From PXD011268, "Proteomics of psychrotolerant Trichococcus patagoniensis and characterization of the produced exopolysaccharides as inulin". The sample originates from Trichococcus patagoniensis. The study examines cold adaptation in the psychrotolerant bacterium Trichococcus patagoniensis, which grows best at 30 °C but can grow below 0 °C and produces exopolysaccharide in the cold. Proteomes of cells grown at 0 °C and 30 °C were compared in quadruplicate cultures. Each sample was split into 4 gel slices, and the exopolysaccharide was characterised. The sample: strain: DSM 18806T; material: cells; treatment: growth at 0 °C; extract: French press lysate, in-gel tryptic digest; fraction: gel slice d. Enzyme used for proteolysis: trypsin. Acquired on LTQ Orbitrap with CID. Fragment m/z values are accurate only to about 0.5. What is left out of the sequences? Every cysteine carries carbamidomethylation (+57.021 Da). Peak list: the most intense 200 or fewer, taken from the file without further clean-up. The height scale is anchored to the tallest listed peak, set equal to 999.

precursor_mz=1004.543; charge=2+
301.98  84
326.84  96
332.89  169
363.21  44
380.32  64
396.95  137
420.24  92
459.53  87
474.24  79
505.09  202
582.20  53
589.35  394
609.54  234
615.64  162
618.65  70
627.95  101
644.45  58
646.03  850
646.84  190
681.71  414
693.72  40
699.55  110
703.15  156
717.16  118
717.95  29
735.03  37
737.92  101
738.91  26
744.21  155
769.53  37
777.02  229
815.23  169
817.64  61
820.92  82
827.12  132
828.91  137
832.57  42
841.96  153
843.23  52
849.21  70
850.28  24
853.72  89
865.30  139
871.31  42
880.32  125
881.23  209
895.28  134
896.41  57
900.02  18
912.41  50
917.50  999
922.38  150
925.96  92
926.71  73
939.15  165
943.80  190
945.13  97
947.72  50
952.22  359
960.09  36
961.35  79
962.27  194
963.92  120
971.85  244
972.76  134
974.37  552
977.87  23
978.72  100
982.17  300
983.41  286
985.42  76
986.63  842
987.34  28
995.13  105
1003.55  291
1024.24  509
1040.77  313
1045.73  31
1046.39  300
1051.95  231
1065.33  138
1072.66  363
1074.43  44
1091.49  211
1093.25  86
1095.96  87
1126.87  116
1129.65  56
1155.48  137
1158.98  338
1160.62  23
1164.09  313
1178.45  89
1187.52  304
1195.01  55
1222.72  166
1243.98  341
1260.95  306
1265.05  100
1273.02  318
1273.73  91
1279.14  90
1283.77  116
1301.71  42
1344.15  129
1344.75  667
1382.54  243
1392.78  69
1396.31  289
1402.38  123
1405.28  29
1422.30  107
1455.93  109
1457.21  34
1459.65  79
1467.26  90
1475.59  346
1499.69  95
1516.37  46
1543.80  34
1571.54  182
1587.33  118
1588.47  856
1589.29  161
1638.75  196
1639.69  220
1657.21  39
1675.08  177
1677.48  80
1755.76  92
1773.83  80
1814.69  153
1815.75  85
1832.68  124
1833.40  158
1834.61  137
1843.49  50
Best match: TFNETAANIEGLTLLSVSK
How sure: 0.99
Modifications: none; Cleavages seen: 10 of 18; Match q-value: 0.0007; Protein: Thiol peroxidase (Atypical 2-Cys peroxiredoxin) (C8U37_101146, A0A2T5IR83); Location: 65-83; Organism: Trichococcus patagoniensis; Measured neutral mass: 2007.071 Da; Order not fixed by the main ion series: T1-F2, E4-A6, G11-L14, V17-K19
Peak labels: 917.50 = y9, 1588.47 = b15, 646.03 = y6 or b6-H2O, 1344.75 = y13, 1475.59 = b14, 1046.39 = y10, 1091.49 = b10, 962.27 = b9, 332.89 = y3, 1589.29 = b15+i, 880.32 = y17²⁺, 717.16 = b7-H2O, 1499.69 = y15-NH3, 420.24 = y4, 1273.73 = y12, 474.24 = b4-H2O, 849.21 = b8, 843.23 = y8-NH3, 1074.43 = b10-NH3, 363.21 = b3, 735.03 = b7, 850.28 = b8+i